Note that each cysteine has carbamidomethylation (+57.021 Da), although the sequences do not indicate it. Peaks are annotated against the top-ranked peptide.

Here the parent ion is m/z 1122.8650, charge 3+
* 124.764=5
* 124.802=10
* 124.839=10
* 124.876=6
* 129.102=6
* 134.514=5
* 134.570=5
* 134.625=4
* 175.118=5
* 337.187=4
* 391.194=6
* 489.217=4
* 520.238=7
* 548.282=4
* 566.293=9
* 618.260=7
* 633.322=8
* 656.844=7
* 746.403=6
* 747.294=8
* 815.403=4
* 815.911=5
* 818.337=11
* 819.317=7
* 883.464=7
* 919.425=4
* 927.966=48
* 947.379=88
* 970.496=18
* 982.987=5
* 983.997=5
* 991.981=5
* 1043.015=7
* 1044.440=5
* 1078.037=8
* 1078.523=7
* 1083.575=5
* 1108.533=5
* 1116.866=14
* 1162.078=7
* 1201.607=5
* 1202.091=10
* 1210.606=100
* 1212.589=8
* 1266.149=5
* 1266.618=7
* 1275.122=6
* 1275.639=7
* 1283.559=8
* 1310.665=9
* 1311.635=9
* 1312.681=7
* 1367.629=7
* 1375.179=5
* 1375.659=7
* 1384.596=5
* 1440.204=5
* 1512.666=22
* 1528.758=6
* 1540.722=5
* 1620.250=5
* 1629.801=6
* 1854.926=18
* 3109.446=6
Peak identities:
175.118  y1
337.187  internal PPAA
391.194  y3
489.217  b4
520.238  y4
566.293  internal PPAATQ
618.260  b5
633.322  y5
656.844  y11^2+
746.403  y6
747.294  b6
815.403  y14^2+
815.911  y14^2+ isotope
818.337  b7
883.464  y7
927.966  y16^2+
947.379  b8
970.496  y8
982.987  y17-H2O^2+
991.981  y17^2+
1044.440  b9
1078.037  y19^2+
1083.575  y9
1116.866  p-H2O^3+
1162.078  y21^2+
1201.607  y22-H2O^2+
1202.091  y22-NH3^2+
1210.606  y22^2+
1266.618  y23-NH3^2+
1275.122  y23^2+
1283.559  b12
1310.665  y24^2+
1312.681  y11
1367.629  b25^2+
1375.179  y25^2+
1384.596  b13
1512.666  b14
1528.758  y13
1629.801  y14
1854.926  y16
Match: KCEAEEAEPPAATQPQTSETQISHLLESER (confidence 0.99)
Modifications: only the fixed ones; Formula: C139H224N40O55S; Calculated mass: 3365.5681 Da; Explained intensity: 78%; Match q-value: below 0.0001; Source protein: Apoptotic chromatin condensation inducer in the nucleus (Acin1, Q9JIX8); Position in protein: 732-761; Taxon: Mus musculus; Neutral mass: 3365.573 Da; Order taken from the database: K1-A4, P10-A11, P15-Q16, S18-E19, T20-Q21, S28-E29

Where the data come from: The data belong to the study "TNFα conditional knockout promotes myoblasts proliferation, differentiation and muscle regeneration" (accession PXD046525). The sample material stems from Mus musculus. Conditions of this sample: material: primary myoblasts; genotype: floxed control (Tnf flox); time: 2 days differentiation; extract: nuclear protein fraction. Proteins were subjected to digestion with trypsin. Data were collected with HCD fragmentation on Orbitrap Exploris 480.